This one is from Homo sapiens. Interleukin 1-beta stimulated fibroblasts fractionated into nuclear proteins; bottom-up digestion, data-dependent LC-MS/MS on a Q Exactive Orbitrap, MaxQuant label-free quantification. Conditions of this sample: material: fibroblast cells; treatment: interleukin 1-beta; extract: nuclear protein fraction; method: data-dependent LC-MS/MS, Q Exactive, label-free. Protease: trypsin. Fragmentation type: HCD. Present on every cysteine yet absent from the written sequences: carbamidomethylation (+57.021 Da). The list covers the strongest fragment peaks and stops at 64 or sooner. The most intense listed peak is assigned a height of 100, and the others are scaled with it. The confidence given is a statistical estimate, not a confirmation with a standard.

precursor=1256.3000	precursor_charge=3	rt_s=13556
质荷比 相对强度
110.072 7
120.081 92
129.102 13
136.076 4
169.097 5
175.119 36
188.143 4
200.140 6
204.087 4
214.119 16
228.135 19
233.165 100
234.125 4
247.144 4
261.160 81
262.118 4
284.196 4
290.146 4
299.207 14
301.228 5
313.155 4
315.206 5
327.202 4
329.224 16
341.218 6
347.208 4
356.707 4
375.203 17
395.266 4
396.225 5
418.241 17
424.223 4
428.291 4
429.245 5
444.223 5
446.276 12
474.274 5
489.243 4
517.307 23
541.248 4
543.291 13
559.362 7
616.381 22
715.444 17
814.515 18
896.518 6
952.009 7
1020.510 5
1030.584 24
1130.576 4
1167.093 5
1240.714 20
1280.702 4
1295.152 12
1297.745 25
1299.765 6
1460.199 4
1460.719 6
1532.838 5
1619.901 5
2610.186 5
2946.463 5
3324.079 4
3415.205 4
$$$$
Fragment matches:
233.17	a_2
120.08	imm. F
261.16	b_2
175.12	y_1
1297.75	y_12
1030.58	y_9
517.31	y_4
616.38	y_5
1240.71	y_11
228.14	int(LN)
814.52	y_7
418.24	y_3
375.20	int(LNF)
715.44	y_6
214.12	int(VGG)
1295.15	y_23++
446.28	a_5
110.07	imm. H
952.01	y_17++
200.14	int(LN-CO)
474.27	b_5
1460.20	y_26++
327.20	int(VGGL)
262.12	int(NF)
1130.58	y_20++
234.13	int(NF-CO)
489.24	int(LNFN)
290.15	y_2
1280.70	y_12-NH3
247.14	int(FV)
Best match: LFVGGLNFNTDEQ(+0.98)ALEDHFSSFGPISEVVVVKDR
Match confidence: toss-up
Close rivals: LFVGGLNFNTDEQALEDHFSSFGPISEVVVVKDR via the M+1 peak (long shot)
Species: Homo sapiens